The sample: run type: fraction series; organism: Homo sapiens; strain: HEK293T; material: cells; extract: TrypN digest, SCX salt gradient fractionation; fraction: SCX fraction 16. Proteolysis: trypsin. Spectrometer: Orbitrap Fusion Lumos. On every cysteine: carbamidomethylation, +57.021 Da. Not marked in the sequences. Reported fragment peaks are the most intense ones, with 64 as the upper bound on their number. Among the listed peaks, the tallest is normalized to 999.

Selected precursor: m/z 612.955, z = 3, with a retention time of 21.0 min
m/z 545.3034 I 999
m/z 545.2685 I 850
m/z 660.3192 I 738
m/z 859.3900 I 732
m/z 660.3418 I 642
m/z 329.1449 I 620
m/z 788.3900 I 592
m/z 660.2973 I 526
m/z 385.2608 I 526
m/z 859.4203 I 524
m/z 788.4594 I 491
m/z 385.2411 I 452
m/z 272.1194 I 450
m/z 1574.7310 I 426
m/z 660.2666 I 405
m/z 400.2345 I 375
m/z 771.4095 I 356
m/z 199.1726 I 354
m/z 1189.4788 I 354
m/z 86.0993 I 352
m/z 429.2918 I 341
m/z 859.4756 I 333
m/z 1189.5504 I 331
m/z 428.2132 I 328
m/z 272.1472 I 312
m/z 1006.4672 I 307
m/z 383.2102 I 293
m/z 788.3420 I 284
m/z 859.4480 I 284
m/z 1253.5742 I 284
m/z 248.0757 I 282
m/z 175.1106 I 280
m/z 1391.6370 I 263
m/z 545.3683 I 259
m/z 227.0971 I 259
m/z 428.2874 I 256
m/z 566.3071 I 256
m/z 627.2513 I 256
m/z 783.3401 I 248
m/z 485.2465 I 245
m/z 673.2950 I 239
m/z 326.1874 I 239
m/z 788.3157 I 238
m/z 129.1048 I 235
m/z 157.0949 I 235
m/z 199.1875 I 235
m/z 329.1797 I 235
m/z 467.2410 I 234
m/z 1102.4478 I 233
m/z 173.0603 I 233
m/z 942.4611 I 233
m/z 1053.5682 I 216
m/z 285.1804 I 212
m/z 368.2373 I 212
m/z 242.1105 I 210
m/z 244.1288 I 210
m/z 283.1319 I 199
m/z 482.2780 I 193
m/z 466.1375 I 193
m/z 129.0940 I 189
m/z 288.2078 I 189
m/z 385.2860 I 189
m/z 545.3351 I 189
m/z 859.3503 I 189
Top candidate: DGVGVGVSCM(ox)AQDCPLR
ID confidence: confident
Theoretical neutral mass: 1835.7964 Da
Share of listed intensity explained: 37%
Bond coverage: 13 of 16
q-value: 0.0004
Neutral mass: 1835.843 Da
Stretches of unproven order: D1-G2, S8-C9, L16-R17
Ions assigned: y2 288.2078 | y3 385.2608 | y4 545.3034 | y5 660.3192 | y6 788.3900 | y7 859.4203 | y8 1006.4672 | y10(2+) 627.2513 | y14(2+) 783.3401 | b2 173.0603 | b3 272.1194 | b4 329.1449 | b5 428.2132 | b6 485.2465 | y3-NH3 368.2373 | y8-CH4SO 942.4611 | y12-H2O 1391.6370 | b6-H2O 467.2410 | b7-H2O 566.3071 | a3 244.1288 | imm(L/I) 86.0993